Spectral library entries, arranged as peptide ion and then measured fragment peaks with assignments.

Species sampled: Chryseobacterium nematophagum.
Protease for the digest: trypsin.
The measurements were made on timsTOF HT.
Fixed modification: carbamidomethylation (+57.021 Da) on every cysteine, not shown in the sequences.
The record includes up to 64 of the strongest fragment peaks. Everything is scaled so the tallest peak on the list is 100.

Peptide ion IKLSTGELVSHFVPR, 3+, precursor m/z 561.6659
255.1463=2 y2-NH3
270.1810=5
272.1721=9 y2
288.1179=3 internal TGE
300.1552=3 internal GEL
337.2597=2 b3-H2O
355.2716=6 b3
357.1406=3
371.2399=11 y3
372.1678=4 internal SHF
375.1512=8 internal STGE
383.1966=3
401.2042=4 internal TGEL
442.2340=2
452.2150=3
460.2422=4
470.2289=9
488.2357=9
512.2877=2
518.3090=39 y4
570.3076=7
573.3232=3
583.3104=2
587.3052=4
600.3179=4
616.3316=4
647.3430=2
655.3675=37 y5
682.3815=3
701.4206=2 a7
724.3714=2
724.3895=4 y6-H2O
729.4164=10 b7
742.4001=100 y6
823.4594=2 y7-H2O
828.4857=3
841.4694=52 y7
915.5164=3
924.4811=2
954.5533=33 y8
958.4675=3
1057.5312=3
1065.5870=2 y9-H2O
1071.5471=2
1083.5946=11 y9
1122.6052=2 y10-H2O
1140.6169=32 y10
1170.6184=2
1223.6578=6 y11-H2O
1241.6667=31 y11
1274.6552=2
1292.6753=5
1310.6898=7 y12-H2O
1328.6991=58 y12
1338.6804=2
1405.7639=2
1423.7705=6 y13-H2O
1441.7844=38 y13
1534.8527=2
1551.8649=2 y14-H2O
1553.8628=4
1569.8806=36 y14
1571.8907=4
1682.9641=6 precursor
ID confidence: 90%

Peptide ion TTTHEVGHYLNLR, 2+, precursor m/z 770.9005
288.2012=1 y2
368.1616=1
413.2139=2 a4
423.1906=1
423.2020=1 b4-H2O
441.2081=2 b4
467.2261=1 internal THEV
515.3341=3 y4
526.2233=1
542.2564=2 a5
550.7933=1 y9++
551.2342=2
564.2018=1
570.2519=10 b5
585.2902=2
585.3052=1
639.8206=1
640.3315=2
651.3177=1 b6-H2O
669.3219=6 b6
674.4908=1
678.3896=3 y5
678.4095=1
698.8395=1
718.3748=1
727.3436=2
763.3719=1
764.4103=1
815.4434=5
815.4572=3 y6
825.4282=1
863.3995=3 b8
872.4730=15 y7
873.4989=2
971.5433=8 y8
973.5490=4
1041.5345=1
1100.5898=7 y9
1101.5692=1
1154.6023=1
1237.6277=1
1237.6483=16 y10
1238.6348=1
1254.5839=1
1313.6686=1
1338.6888=13 y11
1356.7451=1
1439.7527=4 y12
1460.7214=1
1479.7511=2
1496.7527=4
1504.7534=4
1522.7802=21
1540.7896=100 precursor
1542.7432=4
ID confidence: 99%